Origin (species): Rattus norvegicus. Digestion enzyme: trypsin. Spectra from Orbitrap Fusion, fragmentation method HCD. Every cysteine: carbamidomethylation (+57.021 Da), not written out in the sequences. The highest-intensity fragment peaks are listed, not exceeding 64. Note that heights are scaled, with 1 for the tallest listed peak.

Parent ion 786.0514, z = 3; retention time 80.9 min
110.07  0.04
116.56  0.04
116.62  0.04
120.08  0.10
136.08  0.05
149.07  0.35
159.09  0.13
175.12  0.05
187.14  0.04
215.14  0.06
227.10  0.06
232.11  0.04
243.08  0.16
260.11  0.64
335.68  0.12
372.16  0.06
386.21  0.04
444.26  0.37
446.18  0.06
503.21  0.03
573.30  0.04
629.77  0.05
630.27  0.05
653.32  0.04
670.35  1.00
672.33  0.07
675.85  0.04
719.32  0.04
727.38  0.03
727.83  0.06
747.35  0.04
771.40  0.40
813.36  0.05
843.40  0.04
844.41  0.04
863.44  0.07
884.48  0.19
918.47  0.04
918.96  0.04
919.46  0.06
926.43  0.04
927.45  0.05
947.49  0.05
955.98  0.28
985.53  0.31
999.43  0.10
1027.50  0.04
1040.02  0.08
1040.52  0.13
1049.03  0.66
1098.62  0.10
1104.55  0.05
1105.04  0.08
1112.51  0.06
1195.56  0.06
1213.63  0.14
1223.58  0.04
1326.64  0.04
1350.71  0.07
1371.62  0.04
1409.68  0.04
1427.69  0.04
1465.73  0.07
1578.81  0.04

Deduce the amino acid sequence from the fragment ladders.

The precursor has m/z 786.0514 and charge 3+, which gives a neutral mass of 2355.132 Da.

The y series is read from the C-terminus and starts from water plus a proton (19.018):
y1 175.12: +156.10 = R
y ion 444.26: +269.14 = unidentified residues
y ion 573.30: +129.04 = E
y ion 670.35: +97.05 = P
y ion 771.40: +101.05 = T
y ion 884.48: +113.08 = L/I
y ion 985.53: +101.05 = T
y ion 1098.62: +113.09 = L/I
y ion 1213.63: +115.01 = D
y ion 1350.71: +137.08 = H
y ion 1465.73: +115.02 = D
y ion 1578.81: +113.08 = L/I
Taking the last y ion from MH+ leaves 777.33 = unidentified residues

b series, N-terminal end first, starting from the mass of a proton (1.007):
b2 260.11: +259.10 = perhaps C(+57.02) + V, or M + Q (order unknown)
b3 446.18: +186.07 = W
b4 503.21: +57.03 = G
b ion 1371.62: +868.41 = unidentified residues

Given the precursor mass, the b ion at 503.21 and the y ion at 1578.81 break bonds that are 275.13 apart: perhaps F + Q, or K + M(+15.99) (order unknown)

So far the sequence reads {259.10}WG{275.13}LDHDLTLTPE{269.14}R, with masses in place of the unread parts. Any L could be I.

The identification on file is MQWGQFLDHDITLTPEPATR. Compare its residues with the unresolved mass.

259.10 = MQ (calculated 259.099)
275.13 = QF (calculated 275.127)
269.14 = PAT (calculated 269.138)
The peptide's calculated mass is 2355.132 Da.

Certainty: very high, 99%
Fragment assignments: 110.07 imm(H); 120.08 imm(F); 159.09 imm(W); 175.12 y1; 187.14 IT-CO internal; 215.14 IT internal; 227.10 PE internal; 232.11 a2; 243.08 b2-NH3; 260.11 b2; 335.68 y6++; 372.16 QWG internal; 386.21 y7++; 444.26 y4; 446.18 b3; 503.21 b4; 573.30 y5; 629.77 b10++; 653.32 y6-NH3; 670.35 y6; 675.85 y12++; 727.83 b12-H2O++; 771.40 y7; 863.44 y15++; 884.48 y8; 918.47 y16-H2O++; 918.96 y16-NH3++; 919.46 y16-NH3++ iso1; 955.98 y17++; 985.53 y9; 1040.02 y18-H2O++; 1040.52 y18-NH3++; 1049.03 y18++; 1098.62 y10; 1104.55 y19-NH3++; 1105.04 y19-NH3++ iso1; 1213.63 y11; 1350.71 y12; 1371.62 b11; 1465.73 y13; 1578.81 y14